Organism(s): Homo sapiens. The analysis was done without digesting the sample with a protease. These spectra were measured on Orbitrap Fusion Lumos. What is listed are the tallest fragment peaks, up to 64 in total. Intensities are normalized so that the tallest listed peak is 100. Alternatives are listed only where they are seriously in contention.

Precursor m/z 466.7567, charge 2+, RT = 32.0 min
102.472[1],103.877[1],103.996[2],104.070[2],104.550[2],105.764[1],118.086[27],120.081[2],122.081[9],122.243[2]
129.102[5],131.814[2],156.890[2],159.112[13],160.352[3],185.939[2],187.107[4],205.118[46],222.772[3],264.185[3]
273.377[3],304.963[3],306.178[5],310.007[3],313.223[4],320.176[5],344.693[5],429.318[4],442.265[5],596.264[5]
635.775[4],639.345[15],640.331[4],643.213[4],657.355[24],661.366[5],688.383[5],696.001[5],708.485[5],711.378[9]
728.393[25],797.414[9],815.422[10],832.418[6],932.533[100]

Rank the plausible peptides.
KAIENTASV - firm

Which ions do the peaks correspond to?
118.09 (y1); 187.11 (y2-H2O); 205.12 (y2); 313.22 (b3); 320.18 (b6-H2O++); 442.27 (b4); 639.35 (b6-H2O); 640.33 (b6-NH3); 657.36 (b6); 728.39 (b7); 797.41 (b8-H2O); 815.42 (b8)

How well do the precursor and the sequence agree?
From the calculated m/z, 466.7560, an error of +1.5 ppm follows.

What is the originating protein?
Fanconi anemia group D2 protein (FANCD2, Q9BXW9), residues 366 to 374.